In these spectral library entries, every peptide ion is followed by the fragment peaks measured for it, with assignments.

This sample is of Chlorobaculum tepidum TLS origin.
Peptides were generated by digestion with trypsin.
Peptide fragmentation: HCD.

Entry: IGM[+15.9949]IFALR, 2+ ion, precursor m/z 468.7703
183.113 8
183.149 7
185.128 21
197.128 11
203.689 7
212.526 8
213.086 15
213.126 9
222.124 8
227.102 16
233.131 14
239.175 10
243.823 8
250.119 17
254.150 9 b3-CH4SO
256.164 8
261.127 7
270.108 22
270.145 20
271.177 9 y2-NH3
280.165 8
284.197 19
286.181 9
298.140 26
303.973 8
318.149 24 b3
321.194 12
333.352 8
341.182 65
345.197 9
359.240 23 y3
361.220 21
361.287 8
369.177 23
380.229 15
436.772 18 parent-CH4SO²⁺
472.259 9
474.306 11
475.306 23
506.308 75 y4
544.411 8
619.393 67 y5
629.379 8
669.376 25
671.737 9
688.724 9
701.706 8
702.430 21 y6-CH4SO
710.573 8
759.451 100 y7-CH4SO
788.453 12
809.405 8
823.449 44 y7
Estimated confidence: near certain

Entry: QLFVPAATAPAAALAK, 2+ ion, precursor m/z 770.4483
183.112 6
185.092 6
186.123 6
187.071 3
187.108 6
195.113 4
196.144 3
197.128 12 int VP
199.108 3
199.180 4
200.658 3
201.123 17 y2-NH3
214.118 4 int AAA
214.155 39 a2
215.139 5
219.149 6
224.139 13 b2-H2O
225.123 5 b2-NH3
228.134 9
229.119 8
236.605 4
240.134 13 int PAA
242.150 47 b2
258.145 5
266.149 5
286.122 4
311.172 11 int APAA
323.172 10
331.176 4
341.219 4
354.846 4
369.785 4
371.208 22 b3-H2O
372.192 21 b3-NH3
389.218 67 b3
394.208 8
411.184 5
412.219 9 int PAATA
424.255 14 int PAAAL
442.281 5
470.275 12 b4-H2O
483.257 5
495.292 8 int PAAALA
499.298 4
509.271 5 int PAATAP
531.319 4
536.285 6
580.311 5
641.398 44 y7
651.345 7
703.374 5
712.434 12 y8
722.383 15
813.480 10 y9
835.463 9
846.476 6
859.470 5
884.518 11 y10
940.556 10
954.489 5
955.555 9 y11
960.537 5
1033.450 5
1034.590 5 y12-H2O
1040.546 7
1052.609 100 y12
1156.558 7
1257.608 10
1283.606 4
1321.610 6
Estimated confidence: near certain